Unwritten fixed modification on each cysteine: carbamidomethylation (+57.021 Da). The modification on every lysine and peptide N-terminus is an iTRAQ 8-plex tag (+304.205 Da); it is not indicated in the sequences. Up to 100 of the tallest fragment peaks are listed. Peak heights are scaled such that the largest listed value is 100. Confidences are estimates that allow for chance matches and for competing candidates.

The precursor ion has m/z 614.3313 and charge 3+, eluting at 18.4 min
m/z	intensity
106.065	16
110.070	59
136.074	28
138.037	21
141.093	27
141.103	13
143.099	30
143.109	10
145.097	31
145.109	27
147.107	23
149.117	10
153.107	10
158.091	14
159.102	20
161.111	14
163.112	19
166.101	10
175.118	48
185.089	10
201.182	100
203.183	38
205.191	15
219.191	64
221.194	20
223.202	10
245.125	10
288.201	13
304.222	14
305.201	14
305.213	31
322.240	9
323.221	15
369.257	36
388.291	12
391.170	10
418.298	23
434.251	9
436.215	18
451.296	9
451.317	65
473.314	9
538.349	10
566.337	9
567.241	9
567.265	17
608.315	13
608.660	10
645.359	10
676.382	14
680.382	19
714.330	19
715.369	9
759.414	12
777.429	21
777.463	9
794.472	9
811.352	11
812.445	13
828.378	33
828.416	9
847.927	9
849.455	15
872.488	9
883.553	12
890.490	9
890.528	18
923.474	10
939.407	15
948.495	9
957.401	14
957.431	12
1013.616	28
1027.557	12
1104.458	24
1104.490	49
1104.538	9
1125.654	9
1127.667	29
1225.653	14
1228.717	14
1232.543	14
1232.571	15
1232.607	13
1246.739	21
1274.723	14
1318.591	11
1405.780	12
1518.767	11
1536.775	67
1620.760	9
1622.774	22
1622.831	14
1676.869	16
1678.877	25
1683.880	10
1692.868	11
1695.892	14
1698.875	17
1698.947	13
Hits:
#1 KFENFMSSSR 0.99
Mass error: -2.3 ppm
Intensity explained: 23%
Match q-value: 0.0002
Measured neutral mass: 1839.972 Da
Labelled peaks: 158.091 [y1-NH3], 175.118 [y1], 245.125 [y2-NH3], 305.213 [intact tag], 369.257 [b1++], 436.215 [y4], 567.265 [y5], 608.660 [prec-NH3+++], 714.330 [y6], 811.352 [y7-NH3], 828.378 [y7], 939.407 [y8-H2O], 957.401 [y8], 1013.616 [b3], 1104.490 [y9], 1127.667 [b4], 1246.739 [a5], 1274.723 [b5], 1405.780 [b6]

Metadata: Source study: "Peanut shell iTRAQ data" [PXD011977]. Origin (species): Arachis hypogaea. Recorded for this sample: run type: fraction series; material: shell; extract: high-pH reversed-phase peptide fraction; itraq channels: mixed treatment conditions. The sample was digested using trypsin. Measured on TripleTOF 5600.